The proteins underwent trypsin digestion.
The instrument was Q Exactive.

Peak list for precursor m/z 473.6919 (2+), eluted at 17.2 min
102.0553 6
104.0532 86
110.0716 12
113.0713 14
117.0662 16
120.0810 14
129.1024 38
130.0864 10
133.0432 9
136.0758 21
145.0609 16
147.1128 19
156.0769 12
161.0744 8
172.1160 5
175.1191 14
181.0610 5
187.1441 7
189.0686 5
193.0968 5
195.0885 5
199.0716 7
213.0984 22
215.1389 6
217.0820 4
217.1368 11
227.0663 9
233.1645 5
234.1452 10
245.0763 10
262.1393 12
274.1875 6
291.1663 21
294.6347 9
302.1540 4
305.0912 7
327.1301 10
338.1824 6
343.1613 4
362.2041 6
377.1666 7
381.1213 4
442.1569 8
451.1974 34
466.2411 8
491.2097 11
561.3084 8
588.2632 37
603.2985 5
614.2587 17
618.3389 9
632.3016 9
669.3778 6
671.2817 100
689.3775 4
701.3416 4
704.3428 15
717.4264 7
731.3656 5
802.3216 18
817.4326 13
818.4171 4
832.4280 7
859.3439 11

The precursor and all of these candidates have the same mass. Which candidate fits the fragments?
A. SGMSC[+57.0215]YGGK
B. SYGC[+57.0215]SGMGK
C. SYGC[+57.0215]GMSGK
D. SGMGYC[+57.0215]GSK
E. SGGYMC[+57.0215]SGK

D, sequence SGMGYC[+57.0215]GSK. Matched b and y ions stand at 5 for A, 2 for B, 3 for C, 9 for D and 6 for E.

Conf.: 99%
Assigned peaks: 104.0532 = immonium M, 117.0662 = a2+, 129.1024 = y1-H2O+, 130.0864 = y1-NH3+, 133.0432 = immonium C(cam), 136.0758 = immonium Y, 145.0609 = b2+, 147.1128 = y1+, 161.0744 = internal-GM-CO, 189.0686 = internal-GM, 234.1452 = y2+, 291.1663 = y3+, 305.0912 = internal-C[+57.0215]GS, 381.1213 = internal-GYC[+57.0215], 451.1974 = y4+, 614.2587 = y5+, 671.2817 = y6+, 802.3216 = y7+, 859.3439 = y8+
Probable second peptide in the scan: EDLPNDDK/2 at m/z 473.21, with 245.0763 = b2+, 262.1393 = y2+, 377.1666 = y3+, 491.2097 = y4+, 588.2632 = y5+, 701.3416 = y6+